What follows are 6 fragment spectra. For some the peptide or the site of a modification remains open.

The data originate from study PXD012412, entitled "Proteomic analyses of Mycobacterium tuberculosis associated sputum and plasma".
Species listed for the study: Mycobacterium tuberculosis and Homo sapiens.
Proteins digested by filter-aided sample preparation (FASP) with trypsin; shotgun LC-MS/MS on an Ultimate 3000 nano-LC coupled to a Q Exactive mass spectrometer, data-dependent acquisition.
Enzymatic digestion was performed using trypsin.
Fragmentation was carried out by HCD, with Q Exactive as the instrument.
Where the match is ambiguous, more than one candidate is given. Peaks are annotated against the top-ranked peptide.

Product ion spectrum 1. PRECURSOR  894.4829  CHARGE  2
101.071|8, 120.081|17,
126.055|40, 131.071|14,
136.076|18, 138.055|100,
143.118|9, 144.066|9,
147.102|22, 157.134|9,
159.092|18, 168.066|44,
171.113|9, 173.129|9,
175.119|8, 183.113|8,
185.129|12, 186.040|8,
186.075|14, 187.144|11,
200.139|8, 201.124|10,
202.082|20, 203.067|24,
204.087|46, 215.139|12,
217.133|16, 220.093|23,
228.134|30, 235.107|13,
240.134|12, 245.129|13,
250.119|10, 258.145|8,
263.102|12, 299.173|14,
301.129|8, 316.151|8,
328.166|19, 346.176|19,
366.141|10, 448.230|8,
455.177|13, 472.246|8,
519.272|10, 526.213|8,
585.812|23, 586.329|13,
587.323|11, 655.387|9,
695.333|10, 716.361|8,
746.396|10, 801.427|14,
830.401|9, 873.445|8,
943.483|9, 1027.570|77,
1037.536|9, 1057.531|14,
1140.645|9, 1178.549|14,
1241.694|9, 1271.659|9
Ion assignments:
203.067 → y2-NH3+
220.093 → y2+
202.082 → y2-H2O+
120.081 → immonium F
215.139 → b2+
187.144 → a2+
655.387 → b6-H2O+
1271.659 → b11+
101.071 → immonium Q
316.151 → y3-NH3+
ID: LTPFTIQENLNLALNS, probability 0.60

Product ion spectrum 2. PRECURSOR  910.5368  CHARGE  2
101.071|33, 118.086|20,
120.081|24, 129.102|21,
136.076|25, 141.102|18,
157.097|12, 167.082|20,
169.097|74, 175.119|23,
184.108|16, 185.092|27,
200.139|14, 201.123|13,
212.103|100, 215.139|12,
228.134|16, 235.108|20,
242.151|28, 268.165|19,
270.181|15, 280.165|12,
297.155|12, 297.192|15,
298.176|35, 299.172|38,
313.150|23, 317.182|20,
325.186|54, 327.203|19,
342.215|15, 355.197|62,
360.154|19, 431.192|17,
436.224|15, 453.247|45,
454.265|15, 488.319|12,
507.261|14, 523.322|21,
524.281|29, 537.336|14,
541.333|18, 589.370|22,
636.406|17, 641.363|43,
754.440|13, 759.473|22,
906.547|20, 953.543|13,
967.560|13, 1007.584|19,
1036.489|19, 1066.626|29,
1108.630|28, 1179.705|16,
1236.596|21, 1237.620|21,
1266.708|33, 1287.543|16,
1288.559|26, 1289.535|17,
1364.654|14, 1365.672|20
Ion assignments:
641.363 → y6+
299.172 → y3-H2O+
101.071 → immonium Q
1066.626 → b12+
523.322 → b6-H2O+
118.086 → y1+
317.182 → y3+
541.333 → b6+
636.406 → b7-H2O+
1179.705 → b13+
967.560 → b11+
754.440 → y7+
ID: LLGGVTIAQGGVLPNIQAV, probability 0.90
Share of listed intensity explained: 19%; Bonds covered: 6 of 18

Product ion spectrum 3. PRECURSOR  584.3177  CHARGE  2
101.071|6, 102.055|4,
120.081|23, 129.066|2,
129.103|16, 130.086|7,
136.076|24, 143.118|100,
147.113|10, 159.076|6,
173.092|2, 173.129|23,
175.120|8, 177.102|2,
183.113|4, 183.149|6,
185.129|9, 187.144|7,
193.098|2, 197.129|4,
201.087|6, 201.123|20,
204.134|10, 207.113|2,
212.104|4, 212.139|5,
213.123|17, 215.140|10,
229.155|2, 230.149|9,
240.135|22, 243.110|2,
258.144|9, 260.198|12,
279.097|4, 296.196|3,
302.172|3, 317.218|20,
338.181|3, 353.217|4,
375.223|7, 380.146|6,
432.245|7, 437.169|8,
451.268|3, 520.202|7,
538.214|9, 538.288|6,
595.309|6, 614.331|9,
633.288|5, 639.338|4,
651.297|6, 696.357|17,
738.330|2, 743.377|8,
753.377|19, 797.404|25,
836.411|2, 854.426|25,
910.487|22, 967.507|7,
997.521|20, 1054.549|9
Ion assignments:
854.426 → y7+
136.076 → immonium Y
173.129 → a2+
201.123 → b2+
753.377 → y6+
696.357 → y5+
129.103 → y1-H2O+
260.198 → y2+
147.113 → y1+
1054.549 → y9+
437.169 → int TYD[Carbamidomethyl]
130.086 → y1-NH3+
967.507 → y8+
432.245 → y3+
595.309 → y4+
183.113 → b2-H2O+
302.172 → int SIT
296.196 → b3-H2O+
836.411 → y7-H2O+
ID: LSITGTYD[Carbamidomethyl]LK, probability 0.45; [Carbamidomethyl]-LSITGTYDLK, probability 0.25
Localization is not certain.

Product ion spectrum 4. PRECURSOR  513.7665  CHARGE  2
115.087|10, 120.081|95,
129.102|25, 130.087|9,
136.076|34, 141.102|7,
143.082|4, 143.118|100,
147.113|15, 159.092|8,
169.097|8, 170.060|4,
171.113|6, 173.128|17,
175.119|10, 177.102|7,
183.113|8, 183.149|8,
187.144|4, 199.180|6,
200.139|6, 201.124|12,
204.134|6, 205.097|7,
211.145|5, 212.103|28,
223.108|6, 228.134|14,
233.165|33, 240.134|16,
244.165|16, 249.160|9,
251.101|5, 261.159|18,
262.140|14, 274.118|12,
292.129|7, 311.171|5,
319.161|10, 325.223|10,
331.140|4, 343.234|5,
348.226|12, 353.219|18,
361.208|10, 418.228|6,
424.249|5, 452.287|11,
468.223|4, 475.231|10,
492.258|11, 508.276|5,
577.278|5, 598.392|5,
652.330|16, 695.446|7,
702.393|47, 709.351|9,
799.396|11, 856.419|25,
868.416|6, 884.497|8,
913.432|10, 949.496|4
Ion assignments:
143.118 → a1+
120.081 → immonium F
856.419 → y8+
129.102 → y1-H2O+
652.330 → y6+
147.113 → y1+
262.140 → y2+
228.134 → b2+
274.118 → int FGS-H2O
799.396 → y7+
361.208 → y3+
130.087 → y1-NH3+
292.129 → int FGS
171.113 → b1+
200.139 → a2+
508.276 → y4+
ID: [Carbamidomethyl]-IGFGSFVDK, probability 0.70

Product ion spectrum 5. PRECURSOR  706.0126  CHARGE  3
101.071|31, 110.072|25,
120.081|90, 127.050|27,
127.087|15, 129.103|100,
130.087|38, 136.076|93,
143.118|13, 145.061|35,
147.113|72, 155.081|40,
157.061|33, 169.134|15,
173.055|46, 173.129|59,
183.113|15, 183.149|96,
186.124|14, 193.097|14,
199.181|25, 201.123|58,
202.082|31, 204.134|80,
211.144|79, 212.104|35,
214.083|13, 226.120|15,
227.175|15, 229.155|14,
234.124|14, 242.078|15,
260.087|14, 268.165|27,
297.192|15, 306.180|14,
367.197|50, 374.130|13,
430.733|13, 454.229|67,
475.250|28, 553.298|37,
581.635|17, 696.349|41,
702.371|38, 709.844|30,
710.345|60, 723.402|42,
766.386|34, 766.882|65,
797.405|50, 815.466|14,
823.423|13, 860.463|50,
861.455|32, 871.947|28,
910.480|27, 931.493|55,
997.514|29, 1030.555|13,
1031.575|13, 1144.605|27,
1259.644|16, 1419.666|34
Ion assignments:
129.103 → y1-H2O+
183.149 → int PL-CO
136.076 → immonium Y
204.134 → y2+
211.144 → int PL
147.113 → y1+
454.229 → y4+
766.882 → y14++
710.345 → y13++
931.493 → y9+
860.463 → y8+
367.197 → y3+
173.055 → b2+
723.402 → y7+
155.081 → int GP
130.087 → y1-NH3+
553.298 → y5+
145.061 → a2+
212.104 → int GGP
1419.666 → y13+
202.082 → int SGG
871.947 → y16++
268.165 → int GPL
1144.605 → y11+
110.072 → immonium H
199.181 → int LL-CO
1259.644 → y12+
242.078 → b3-H2O+
127.087 → int GP-CO
227.175 → int LL
260.087 → b3+
186.124 → y2-H2O+
823.423 → y15++
374.130 → b5+
1030.555 → y10+
430.733 → y8++
ID: GDSGGPLLC[Carbamidomethyl]N[Deamidated]NVAHGIVSYGK, probability 0.85; GDSGGPLLC[Carbamidomethyl]NN[Deamidated]VAHGIVSYGK, probability 0.10
Localization is not certain.
Share of listed intensity explained: 65%; Bonds covered: 17 of 20

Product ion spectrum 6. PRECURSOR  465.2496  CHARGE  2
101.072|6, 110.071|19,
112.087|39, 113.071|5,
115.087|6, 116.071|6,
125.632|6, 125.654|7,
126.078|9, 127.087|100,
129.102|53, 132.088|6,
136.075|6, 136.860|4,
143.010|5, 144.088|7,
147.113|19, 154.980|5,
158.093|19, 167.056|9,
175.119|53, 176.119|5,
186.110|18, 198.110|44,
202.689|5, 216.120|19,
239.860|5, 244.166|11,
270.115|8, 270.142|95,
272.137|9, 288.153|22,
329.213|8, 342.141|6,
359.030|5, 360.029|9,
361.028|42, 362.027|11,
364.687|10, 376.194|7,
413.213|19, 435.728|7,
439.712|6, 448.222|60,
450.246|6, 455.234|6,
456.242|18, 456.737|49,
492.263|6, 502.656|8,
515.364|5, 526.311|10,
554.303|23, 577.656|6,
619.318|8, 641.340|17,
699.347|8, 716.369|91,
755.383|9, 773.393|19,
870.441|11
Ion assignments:
716.369 → y7+
175.119 → y1+
456.737 → parent-NH3++
112.087 → immonium R-NH3
554.303 → b5+
158.093 → y1-NH3+
456.242 → parent-H2O++
641.340 → b6+
526.311 → a5+
755.383 → b7+
272.137 → y2-NH3+
699.347 → y7-NH3+
619.318 → y6+
376.194 → y3+
455.234 → b4+
ID: [Carbamidomethyl]-RPSGVSNR, probability 0.70